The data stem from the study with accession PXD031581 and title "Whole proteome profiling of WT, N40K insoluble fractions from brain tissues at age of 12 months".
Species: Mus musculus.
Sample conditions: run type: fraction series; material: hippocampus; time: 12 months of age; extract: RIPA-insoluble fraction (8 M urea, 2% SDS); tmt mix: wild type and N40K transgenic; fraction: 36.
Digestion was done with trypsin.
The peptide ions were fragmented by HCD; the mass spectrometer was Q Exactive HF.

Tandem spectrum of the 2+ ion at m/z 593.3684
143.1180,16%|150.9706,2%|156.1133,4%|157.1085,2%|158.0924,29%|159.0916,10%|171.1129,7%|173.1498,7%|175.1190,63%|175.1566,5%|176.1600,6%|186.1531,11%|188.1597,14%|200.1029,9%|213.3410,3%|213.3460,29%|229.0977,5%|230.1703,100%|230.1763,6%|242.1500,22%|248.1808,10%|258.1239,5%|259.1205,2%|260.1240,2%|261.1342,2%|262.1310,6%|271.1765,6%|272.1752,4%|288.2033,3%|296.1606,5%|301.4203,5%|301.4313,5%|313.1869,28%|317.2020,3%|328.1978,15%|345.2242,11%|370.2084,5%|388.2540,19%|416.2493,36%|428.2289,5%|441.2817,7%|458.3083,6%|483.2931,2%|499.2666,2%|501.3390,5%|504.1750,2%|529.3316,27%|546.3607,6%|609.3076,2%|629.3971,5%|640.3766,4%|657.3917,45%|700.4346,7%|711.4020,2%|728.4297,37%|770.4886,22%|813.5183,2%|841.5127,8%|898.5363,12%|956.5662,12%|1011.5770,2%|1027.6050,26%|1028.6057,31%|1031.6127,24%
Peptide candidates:
  [TMT6plex]-WIQAIGLR (confident, 99%)
Mods: a TMT 6/10/11-plex tag on the N-terminus; Elemental formula: C53[13C]4H93N14[15N]O12; Share of listed intensity explained: 68%; Backbone bonds with an ion: 7 of 7; Order not shown by the fragments: none
Fragment annotation: {"175.1190": "y1+", "288.2033": "y2+", "345.2242": "y3+", "458.3083": "y4+", "770.4886": "y7+", "416.2493": "b1+", "529.3316": "b2+", "657.3917": "b3+", "728.4297": "b4+", "841.5127": "b5+", "898.5363": "b6+", "157.1085": "y1-H2O+", "158.0924": "y1-NH3+", "271.1765": "y2-NH3+", "328.1978": "y3-NH3+", "441.2817": "y4-NH3+", "711.4020": "b4-NH3+", "388.2540": "a1+", "501.3390": "a2+", "629.3971": "a3+", "700.4346": "a4+", "813.5183": "a5+", "143.1180": "internal IG-CO", "171.1129": "internal IG", "200.1029": "internal QA", "242.1500": "internal IQ", "313.1869": "internal IQA", "370.2084": "internal QAIG", "159.0916": "W immonium", "230.1703": "intact tag"}